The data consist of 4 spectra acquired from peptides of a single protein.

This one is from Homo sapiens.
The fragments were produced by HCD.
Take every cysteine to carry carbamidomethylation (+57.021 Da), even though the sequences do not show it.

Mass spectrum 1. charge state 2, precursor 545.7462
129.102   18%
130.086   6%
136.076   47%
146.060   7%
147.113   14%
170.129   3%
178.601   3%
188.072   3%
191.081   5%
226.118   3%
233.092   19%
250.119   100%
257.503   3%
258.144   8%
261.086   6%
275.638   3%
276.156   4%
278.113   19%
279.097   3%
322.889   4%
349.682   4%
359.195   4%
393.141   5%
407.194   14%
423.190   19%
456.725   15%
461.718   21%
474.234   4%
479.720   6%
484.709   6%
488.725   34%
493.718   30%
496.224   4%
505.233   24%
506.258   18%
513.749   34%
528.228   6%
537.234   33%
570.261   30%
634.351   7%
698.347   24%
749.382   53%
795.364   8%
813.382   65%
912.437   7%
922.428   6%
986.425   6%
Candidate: NYDKFM[Oxidation]EK
ID confidence: 0.99
Other contenders: none
What each peak is:
250.119: a2
813.382: y6
749.382: y6-CH4SO
136.076: immonium Y
488.725: y7 2+
513.749: prec-CH4SO 2+
537.234: prec-NH3 2+
570.261: y4
698.347: y5
423.190: y3
278.113: b2
129.102: y1-H2O
506.258: y4-CH4SO
456.725: y7-CH4SO 2+
147.113: y1
407.194: y6 2+
795.364: y6-H2O
258.144: y2-H2O
634.351: y5-CH4SO
479.720: y7-H2O 2+
261.086: b2-NH3
130.086: y1-NH3
393.141: b3
349.682: y5 2+
276.156: y2
359.195: y3-CH4SO
279.097: internal-YD

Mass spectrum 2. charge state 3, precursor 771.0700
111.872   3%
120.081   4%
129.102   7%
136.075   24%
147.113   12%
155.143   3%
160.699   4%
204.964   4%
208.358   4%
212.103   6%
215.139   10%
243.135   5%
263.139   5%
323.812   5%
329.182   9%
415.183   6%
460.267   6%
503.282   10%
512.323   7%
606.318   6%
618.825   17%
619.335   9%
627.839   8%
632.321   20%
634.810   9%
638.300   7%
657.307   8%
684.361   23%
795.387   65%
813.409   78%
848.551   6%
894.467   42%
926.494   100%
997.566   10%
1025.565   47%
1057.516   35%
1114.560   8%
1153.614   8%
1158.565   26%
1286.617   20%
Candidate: REIIGDELVQTYVYEGVEAK
ID confidence: 0.90
Other contenders: none
What each peak is:
926.494: b8
813.409: b7
795.387: y7
1025.565: b9
894.467: y8
1057.516: y9
1158.565: y10
136.075: immonium Y
684.361: b6
632.321: y6
1286.617: y11
618.825: b11-H2O 2+
147.113: y1
997.566: a9
503.282: y5
619.335: b11-NH3 2+
329.182: y3-H2O
634.810: y11-H2O 2+
1153.614: b10
627.839: b11 2+
129.102: y1-H2O
512.323: b4
415.183: internal-IGDE
263.139: internal-YV
243.135: y5-H2O 2+

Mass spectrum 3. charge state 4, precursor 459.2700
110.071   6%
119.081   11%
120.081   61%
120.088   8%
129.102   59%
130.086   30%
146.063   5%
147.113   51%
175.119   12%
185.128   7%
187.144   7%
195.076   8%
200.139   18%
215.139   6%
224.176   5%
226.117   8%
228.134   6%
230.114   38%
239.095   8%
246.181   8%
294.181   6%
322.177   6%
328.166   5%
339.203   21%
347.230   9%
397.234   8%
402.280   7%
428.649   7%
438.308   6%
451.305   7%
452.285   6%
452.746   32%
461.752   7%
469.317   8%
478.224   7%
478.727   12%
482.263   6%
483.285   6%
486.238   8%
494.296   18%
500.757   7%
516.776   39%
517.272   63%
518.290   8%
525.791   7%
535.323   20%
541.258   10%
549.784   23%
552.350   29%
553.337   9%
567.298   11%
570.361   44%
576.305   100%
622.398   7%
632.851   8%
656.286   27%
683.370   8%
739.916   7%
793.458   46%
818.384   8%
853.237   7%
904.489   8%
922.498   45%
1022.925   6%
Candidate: NLKLTITQEGNKFTVK
ID confidence: 0.90
Other contenders: none
What each peak is:
576.305: y10 2+
517.272: y9-NH3 2+
120.081: immonium F
129.102: y1-H2O
147.113: y1
793.458: y7
922.498: y8
570.361: b5
516.776: y9-H2O 2+
230.114: internal-TQ
452.746: y8-H2O 2+
130.086: y1-NH3
552.350: b5-H2O
339.203: b3-NH3
494.296: y4
200.139: a2
567.298: y10-H2O 2+
553.337: b5-NH3
347.230: y3
397.234: y7 2+
246.181: y2
683.370: y12 2+
469.317: b4
904.489: y8-H2O
632.851: y11 2+
451.305: b4-H2O
739.916: y13 2+
461.752: y8 2+
622.398: y5
525.791: y9 2+
187.144: internal-LT-CO
228.134: b2
452.285: b4-NH3
215.139: internal-LT

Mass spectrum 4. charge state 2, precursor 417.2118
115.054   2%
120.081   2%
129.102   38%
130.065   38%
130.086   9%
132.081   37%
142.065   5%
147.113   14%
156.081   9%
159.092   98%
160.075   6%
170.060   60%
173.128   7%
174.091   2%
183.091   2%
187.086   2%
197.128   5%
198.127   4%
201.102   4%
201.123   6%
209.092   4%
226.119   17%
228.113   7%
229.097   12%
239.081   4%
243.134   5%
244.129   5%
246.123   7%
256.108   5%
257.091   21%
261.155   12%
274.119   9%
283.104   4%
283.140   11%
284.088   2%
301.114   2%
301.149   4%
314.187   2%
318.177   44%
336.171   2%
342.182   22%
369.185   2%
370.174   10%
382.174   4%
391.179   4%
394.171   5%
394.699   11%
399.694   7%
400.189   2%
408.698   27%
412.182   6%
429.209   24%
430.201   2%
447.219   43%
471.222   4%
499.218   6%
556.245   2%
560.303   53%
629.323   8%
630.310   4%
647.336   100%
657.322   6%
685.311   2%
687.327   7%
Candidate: WSLEGNK
ID confidence: 0.99
Other contenders: none
What each peak is:
647.336: y6
159.092: immonium W
560.303: y5
318.177: y3
447.219: y4
129.102: y1-H2O
408.698: prec-NH3 2+
429.209: y4-H2O
147.113: y1
261.155: y2
130.086: y1-NH3
274.119: b2
629.323: y6-H2O
173.128: internal-SL-CO
246.123: a2
201.123: internal-SL
243.134: internal-LE
244.129: y2-NH3
256.108: b2-H2O
301.149: y3-NH3
283.104: internal-EGN-H2O
630.310: y6-NH3
301.114: internal-EGN

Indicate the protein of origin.
Fatty acid-binding protein, intestinal (FABP2, P12104).

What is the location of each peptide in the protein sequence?
NYDKFMEK (14-21), NLKLTITQEGNKFTVK (36-51), WSLEGNK (83-89), REIIGDELVQTYVYEGVEAK (107-126).

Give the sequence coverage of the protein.
51 of its 132 residues (39%).